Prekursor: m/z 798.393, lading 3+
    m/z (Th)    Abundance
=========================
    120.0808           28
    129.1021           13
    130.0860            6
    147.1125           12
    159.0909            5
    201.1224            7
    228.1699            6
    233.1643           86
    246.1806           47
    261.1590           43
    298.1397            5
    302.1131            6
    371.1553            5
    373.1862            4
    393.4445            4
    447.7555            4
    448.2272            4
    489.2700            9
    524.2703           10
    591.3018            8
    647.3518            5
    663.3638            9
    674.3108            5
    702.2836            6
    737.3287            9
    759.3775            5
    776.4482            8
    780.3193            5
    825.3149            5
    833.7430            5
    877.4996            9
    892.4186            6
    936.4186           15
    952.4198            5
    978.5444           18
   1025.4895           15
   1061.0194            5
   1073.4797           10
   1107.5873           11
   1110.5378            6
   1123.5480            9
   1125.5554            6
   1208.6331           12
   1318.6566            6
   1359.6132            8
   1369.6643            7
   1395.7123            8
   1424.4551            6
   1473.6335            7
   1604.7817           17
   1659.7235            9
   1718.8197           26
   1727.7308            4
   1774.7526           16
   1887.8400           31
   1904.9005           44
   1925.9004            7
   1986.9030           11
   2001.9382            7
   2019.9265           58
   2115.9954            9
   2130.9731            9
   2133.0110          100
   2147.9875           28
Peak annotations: 147.11 = y1, 246.18 = y2, 524.27 = y4, 1025.49 = y8, 591.30 = y9^2, 1318.66 = y10, 759.38 = y12^2, 1604.78 = y13, 1718.82 = y14, 1904.90 = y15, 2019.93 = y16, 2133.01 = y17, 1123.55 = y18^2, 261.16 = b2, 489.27 = b4, 2147.99 = b17, 129.10 = y1-H2O, 130.09 = y1-NH3, 228.17 = y2-H2O, 2116.00 = y17-NH3, 2130.97 = b17-NH3, 233.16 = a2, 302.11 = internal-DW, 373.19 = internal-PQF, 780.32 = internal-PQFEYD, 120.08 = imm(F), 159.09 = imm(W)
Shortlist:
- FILDWNSQAHRPQFEYDVK - 99%
Modifications: none
Chemical formula: C111H157N29O31
Calculated mass: 2392.1600 Da
Share of listed intensity explained: 67%
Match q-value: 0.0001
Measured neutral mass: 2392.157 Da

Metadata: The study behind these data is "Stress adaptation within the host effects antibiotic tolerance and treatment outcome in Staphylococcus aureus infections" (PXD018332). The origin of the sample is Staphylococcus aureus. Recorded for this sample: extract: insoluble protein fraction, trypsin digest. For digestion, trypsin was used. Analysis was carried out on Q Exactive.